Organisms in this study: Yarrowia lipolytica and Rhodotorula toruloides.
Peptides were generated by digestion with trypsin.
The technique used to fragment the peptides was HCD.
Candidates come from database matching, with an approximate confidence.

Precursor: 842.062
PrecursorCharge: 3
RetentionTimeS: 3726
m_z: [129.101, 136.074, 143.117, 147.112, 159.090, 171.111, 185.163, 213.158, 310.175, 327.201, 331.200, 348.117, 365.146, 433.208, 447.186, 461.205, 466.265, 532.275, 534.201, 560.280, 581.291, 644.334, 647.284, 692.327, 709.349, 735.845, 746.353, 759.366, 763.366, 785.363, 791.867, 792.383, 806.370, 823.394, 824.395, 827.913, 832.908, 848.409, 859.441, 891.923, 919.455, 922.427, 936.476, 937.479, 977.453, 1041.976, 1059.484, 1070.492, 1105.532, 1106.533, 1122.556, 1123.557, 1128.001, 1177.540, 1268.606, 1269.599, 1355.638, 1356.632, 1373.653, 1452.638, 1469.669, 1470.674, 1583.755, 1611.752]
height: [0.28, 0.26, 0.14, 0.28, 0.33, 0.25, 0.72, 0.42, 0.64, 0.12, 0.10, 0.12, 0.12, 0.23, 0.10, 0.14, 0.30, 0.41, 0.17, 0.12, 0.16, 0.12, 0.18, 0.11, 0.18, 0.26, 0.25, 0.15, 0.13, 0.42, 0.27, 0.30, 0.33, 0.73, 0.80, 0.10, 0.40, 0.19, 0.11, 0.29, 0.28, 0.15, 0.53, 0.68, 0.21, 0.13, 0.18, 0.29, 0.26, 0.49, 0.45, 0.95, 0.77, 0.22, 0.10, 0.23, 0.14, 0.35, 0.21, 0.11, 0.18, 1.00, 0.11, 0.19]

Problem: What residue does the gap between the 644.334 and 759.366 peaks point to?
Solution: gap=115.032; residue=aspartate (D); residue mass=115.027

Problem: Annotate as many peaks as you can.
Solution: 644.334 [y6], 759.366 [y7 +D], 922.427 [y8 +Y], 1059.484 [y9 +H], 763.366 [y13 2+], 791.867 [y14 2+ +G], 848.409 [y15 2+ +L], 891.923 [y16 2+ +S], 977.453 [y18 2+ +GN], 1041.976 [y19 2+ +Q[Deamidated]], 1070.492 [y20 2+ +G], 1128.001 [y21 2+ +D], 1177.540 [y22 2+ +V], 785.363 [y22 3+], 171.111 [b2 +VA], 143.117 [a2], 136.074 [Y immonium]

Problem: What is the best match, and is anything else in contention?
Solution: VAVDGQ[Deamidated]GNSLGYGFVHYDTPEAAR
ID confidence: 85%
Lower-ranked matches: VAVDGQGN[Deamidated]SLGYGFVHYDTPEAAR (prob. 10%)
Too few site-determining ions to place the modification firmly.